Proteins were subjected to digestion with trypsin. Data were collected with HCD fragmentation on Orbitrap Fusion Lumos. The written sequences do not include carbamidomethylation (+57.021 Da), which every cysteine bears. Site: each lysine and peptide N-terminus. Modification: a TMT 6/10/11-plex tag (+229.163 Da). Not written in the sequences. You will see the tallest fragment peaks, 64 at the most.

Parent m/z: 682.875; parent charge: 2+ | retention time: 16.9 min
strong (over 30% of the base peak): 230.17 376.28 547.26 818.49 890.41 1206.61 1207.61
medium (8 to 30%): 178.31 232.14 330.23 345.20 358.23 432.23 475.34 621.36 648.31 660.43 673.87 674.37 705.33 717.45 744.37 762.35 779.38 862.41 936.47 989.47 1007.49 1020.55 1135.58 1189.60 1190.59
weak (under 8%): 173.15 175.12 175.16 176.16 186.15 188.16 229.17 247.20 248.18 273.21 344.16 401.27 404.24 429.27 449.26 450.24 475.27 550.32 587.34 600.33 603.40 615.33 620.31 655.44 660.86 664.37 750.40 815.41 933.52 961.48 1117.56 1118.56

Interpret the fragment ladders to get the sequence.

With a charge of 2+, the precursor at m/z 682.875 amounts to 1363.735 Da as a neutral molecule.

y series | from C-terminus | start H2O + H+ (19.018):
y1 376.28: +357.26 = K(+229.16)
y2 475.34: +99.06 = V
y3 603.40: +128.06 = Q
y4 660.43: +57.03 = G
y5 717.45: +57.02 = G
y6 818.49: +101.04 = T
y7 933.52: +115.03 = D
y8 1020.55: +87.03 = S
From the last y ion to the intact peptide (MH+): 344.19 = D with the terminal +229.16

b ions, from the N-terminus, starting at a proton (1.007):
b1 345.20: +344.19 = D with the terminal +229.16
b2 432.23: +87.03 = S
b3 547.26: +115.03 = D
b4 648.31: +101.05 = T
b5 705.33: +57.02 = G
b6 762.35: +57.02 = G
b7 890.41: +128.06 = Q
b8 989.47: +99.06 = V
Last b ion to whole peptide (MH+, less water): 357.26 = K(+229.16)

The match is DSDTGGQVK (calculated mass 1363.735 Da).

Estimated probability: 0.99
What each peak is:
m/z 376.28: y1
m/z 475.34: y2
m/z 603.40: y3
m/z 660.43: y4
m/z 717.45: y5
m/z 818.49: y6
m/z 933.52: y7
m/z 1020.55: y8
m/z 345.20: b1
m/z 432.23: b2
m/z 547.26: b3
m/z 648.31: b4
m/z 705.33: b5
m/z 762.35: b6
m/z 890.41: b7
m/z 989.47: b8
m/z 404.24: a2
m/z 620.31: a4
m/z 862.41: a7
m/z 961.48: a8
m/z 673.87: parent-H2O 2+
m/z 674.37: parent-NH3 2+
m/z 344.16: int. TGGQ
m/z 230.17: whole tag